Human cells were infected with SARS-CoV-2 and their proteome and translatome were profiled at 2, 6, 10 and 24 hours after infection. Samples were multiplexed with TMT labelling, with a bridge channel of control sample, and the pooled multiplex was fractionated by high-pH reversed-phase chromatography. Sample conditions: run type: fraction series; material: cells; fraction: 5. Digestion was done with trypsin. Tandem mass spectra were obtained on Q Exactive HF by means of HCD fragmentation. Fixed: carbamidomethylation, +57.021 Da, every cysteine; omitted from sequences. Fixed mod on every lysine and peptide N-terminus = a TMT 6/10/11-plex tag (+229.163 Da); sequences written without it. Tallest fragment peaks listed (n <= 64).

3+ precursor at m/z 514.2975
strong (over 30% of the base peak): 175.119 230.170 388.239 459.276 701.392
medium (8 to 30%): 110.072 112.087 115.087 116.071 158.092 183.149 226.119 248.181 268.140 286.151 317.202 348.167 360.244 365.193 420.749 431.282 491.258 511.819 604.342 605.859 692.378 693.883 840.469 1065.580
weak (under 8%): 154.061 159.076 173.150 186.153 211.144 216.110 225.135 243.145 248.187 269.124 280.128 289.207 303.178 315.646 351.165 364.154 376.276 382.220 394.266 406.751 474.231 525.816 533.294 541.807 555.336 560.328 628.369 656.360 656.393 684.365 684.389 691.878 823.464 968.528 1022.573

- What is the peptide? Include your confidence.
  SAAPQRPISTQR
ID confidence: 99%
Lower-ranked matches: none found

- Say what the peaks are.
  b3: 459.276
y6: 701.392
y1: 175.119
b2: 388.239
cleaved tag: 230.170
y4: 491.258
internal PQ: 226.119
y9-NH3: 1065.580
imm(R-NH3): 112.087
a3: 431.282
internal PI-CO: 183.149
y1-NH3: 158.092
b1: 317.202
b6++: 420.749
a2: 360.244
y5: 604.342
y7-NH3: 840.469
y2-NH3: 286.151
y6-NH3: 684.365
b5: 684.389
b6-NH3: 823.464
internal PI: 211.144
b9-H2O++: 560.328
a1: 289.207
y9++: 541.807
b8++: 525.816
y8-NH3: 968.528
internal PQR: 382.220
a5: 656.393
y9-NH3++: 533.294
y4-NH3: 474.231
y2: 303.178

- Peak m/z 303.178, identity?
  m/z 303.178 is assigned as y2, that is, the last 2 residues (QR), charge 1+.

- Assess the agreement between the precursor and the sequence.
  Error +1.5 ppm vs. calculated m/z 514.2968.

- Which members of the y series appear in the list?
  y1, y2, y4, y5, y6 and y9.

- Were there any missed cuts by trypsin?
  None were missed.